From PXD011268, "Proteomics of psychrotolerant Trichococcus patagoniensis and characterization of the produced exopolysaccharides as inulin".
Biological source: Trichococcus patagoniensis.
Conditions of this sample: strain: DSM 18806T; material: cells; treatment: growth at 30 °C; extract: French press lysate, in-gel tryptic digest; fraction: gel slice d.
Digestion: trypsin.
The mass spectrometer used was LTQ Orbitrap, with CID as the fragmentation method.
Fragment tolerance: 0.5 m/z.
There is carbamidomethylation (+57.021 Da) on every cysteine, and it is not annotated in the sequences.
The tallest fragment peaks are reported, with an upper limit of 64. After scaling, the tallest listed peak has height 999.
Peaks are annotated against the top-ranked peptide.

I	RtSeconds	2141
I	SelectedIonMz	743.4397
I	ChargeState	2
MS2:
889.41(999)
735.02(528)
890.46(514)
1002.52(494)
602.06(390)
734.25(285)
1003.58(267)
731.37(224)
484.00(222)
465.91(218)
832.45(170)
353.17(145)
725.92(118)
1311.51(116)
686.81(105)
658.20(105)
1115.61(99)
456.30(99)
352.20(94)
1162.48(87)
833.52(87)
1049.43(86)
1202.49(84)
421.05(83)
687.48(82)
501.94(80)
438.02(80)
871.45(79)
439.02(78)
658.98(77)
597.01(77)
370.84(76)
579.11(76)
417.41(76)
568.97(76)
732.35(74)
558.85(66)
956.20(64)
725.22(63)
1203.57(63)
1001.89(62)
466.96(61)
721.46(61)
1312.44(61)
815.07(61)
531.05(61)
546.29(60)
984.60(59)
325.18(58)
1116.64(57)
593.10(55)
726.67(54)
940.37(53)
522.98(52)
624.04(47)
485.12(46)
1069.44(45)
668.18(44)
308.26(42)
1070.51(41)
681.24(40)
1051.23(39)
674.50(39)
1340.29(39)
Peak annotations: 546.29 [y4+]; 731.37 [y6+]; 832.45 [y7+]; 889.41 [y8+]; 1002.52 [y9+]; 501.94 [y9++]; 1115.61 [y10+]; 1202.49 [y11+]; 602.06 [y11++]; 658.20 [y12++]; 686.81 [y13++]; 1069.44 [b11+]; 871.45 [y8-H2O+]; 984.60 [y9-H2O+]; 353.17 [b4-H2O+]; 456.30 [a5+]; 734.25 [precursor-H2O++]; 732.35 [y6+ 13C]; 833.52 [y7+ 13C]; 890.46 [y8+ 13C]; 1003.58 [y9+ 13C]; 1116.64 [y10+ 13C]; 1203.57 [y11+ 13C]
ID: LGISLLGTGKELER
Posterior probability: 0.99
Modifications: none | Elemental formula: C65H116N18O21 | Monoisotopic mass: 1484.8562 Da | Error: +5.8 ppm | Intensity explained: 57% | Source protein: Small ribosomal subunit protein uS4 (rpsD, A0A2T5IR70) | Position in protein: 15-28 | Species: Trichococcus patagoniensis | Precursor neutral mass: 1484.865 Da